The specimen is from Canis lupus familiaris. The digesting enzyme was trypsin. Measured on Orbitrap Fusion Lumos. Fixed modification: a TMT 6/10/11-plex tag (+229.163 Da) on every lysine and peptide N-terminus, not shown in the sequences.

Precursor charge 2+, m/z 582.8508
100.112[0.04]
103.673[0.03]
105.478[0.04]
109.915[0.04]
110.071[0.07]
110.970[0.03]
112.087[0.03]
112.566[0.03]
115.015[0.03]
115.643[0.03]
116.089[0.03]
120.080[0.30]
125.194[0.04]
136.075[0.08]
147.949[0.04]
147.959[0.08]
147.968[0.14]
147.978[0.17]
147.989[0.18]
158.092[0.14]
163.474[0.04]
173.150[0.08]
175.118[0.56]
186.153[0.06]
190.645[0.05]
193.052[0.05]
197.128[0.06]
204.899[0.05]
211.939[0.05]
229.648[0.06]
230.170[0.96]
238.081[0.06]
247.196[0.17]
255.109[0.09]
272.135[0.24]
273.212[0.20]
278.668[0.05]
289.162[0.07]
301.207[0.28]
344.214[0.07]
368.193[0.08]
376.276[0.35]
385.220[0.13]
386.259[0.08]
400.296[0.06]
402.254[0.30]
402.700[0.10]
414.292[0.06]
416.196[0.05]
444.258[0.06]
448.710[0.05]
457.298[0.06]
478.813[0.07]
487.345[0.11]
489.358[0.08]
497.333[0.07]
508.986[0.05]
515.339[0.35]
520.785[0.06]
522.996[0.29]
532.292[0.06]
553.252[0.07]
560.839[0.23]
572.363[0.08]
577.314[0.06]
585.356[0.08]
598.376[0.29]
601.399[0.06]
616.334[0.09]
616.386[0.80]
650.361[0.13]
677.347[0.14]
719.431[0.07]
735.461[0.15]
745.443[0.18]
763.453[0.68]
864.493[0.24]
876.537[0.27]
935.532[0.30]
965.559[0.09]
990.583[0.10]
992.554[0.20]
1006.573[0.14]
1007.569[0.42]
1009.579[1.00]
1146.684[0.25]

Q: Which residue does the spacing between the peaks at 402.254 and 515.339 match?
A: Gap 113.085: leucine or isoleucine (L/I), residue mass 113.084.

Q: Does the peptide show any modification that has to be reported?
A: No reportable modification.

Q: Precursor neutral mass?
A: From (m/z − 1.00728) × 2 we get 1163.687 Da.

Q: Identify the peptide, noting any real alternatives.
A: ATLTFLNR
Probability: 0.99
Also possible: n/a

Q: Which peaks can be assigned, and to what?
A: {"112.087": "imm R-NH3", "120.080": "imm F", "158.092": "y1-NH3", "175.118": "y1", "230.170": "whole tag", "272.135": "y2-NH3", "273.212": "a1", "289.162": "y2", "301.207": "b1", "385.220": "y3-NH3", "402.254": "b2", "487.345": "a3", "497.333": "b3-H2O", "515.339": "b3", "532.292": "y4-NH3", "598.376": "b4-H2O", "616.386": "b4", "650.361": "y5", "735.461": "a5", "745.443": "b5-H2O", "763.453": "b5", "864.493": "y7", "876.537": "b6", "990.583": "b7"}

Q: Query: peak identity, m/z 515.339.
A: The ion observed at m/z 515.339 is b3. It represents the first 3 residues (ATL), charge 1+.